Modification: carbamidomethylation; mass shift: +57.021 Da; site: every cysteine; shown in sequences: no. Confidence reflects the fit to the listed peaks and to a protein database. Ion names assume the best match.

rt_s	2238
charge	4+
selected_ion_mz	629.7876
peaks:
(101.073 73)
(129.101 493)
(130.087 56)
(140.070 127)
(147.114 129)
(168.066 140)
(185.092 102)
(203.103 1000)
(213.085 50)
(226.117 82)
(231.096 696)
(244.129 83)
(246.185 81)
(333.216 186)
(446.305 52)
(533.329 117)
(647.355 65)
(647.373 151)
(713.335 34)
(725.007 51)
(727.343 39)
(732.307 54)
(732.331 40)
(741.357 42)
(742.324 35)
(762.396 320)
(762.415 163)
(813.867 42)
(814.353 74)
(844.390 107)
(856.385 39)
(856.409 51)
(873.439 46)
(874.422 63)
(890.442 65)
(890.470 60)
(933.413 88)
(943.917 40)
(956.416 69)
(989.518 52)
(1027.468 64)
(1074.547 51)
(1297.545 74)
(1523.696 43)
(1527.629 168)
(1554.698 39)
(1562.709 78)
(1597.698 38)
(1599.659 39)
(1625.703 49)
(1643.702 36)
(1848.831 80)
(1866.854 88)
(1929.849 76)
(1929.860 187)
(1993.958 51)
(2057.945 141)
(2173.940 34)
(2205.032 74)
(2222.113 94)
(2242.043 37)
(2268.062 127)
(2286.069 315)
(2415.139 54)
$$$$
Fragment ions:
y1 +K: 147.11
y2 +V: 246.19
y3 +S: 333.22
y4 +I: 446.31
y5 +S: 533.33
y6 +N: 647.37
y7 +D: 762.40
y8 +Q: 890.47
y9 +V: 989.52
y17: 1929.85
y18 +K: 2057.95
y19^3 +D: 725.01
y20 +I: 2286.07
y21 +E: 2415.14
b2 +TE: 231.10
b13: 1527.63
b14^2 +V: 813.87
y1-H2O: 129.10
y1-NH3: 130.09
y8-NH3: 873.44
y17-H2O^2: 956.42
y18-CH4SO: 1993.96
y20-H2O: 2268.06
b2-H2O: 213.09
b14-CH4SO: 1562.71
a2: 203.10
internal PS: 185.09
internal DK: 244.13
imm(Q): 101.07
Peptide matches:
#1 TEIDKPSQM[Oxidation]QVTDVQDNSISVK and a calcium ion in place of two protons (+37.947 Da), position not fixed by the fragments (confidence 90%)
Observed mass: 2515.121 Da

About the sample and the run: Organisms in this study: Pan troglodytes and Pongo pygmaeus. enzyme=trypsin. Recorded on Orbitrap Fusion.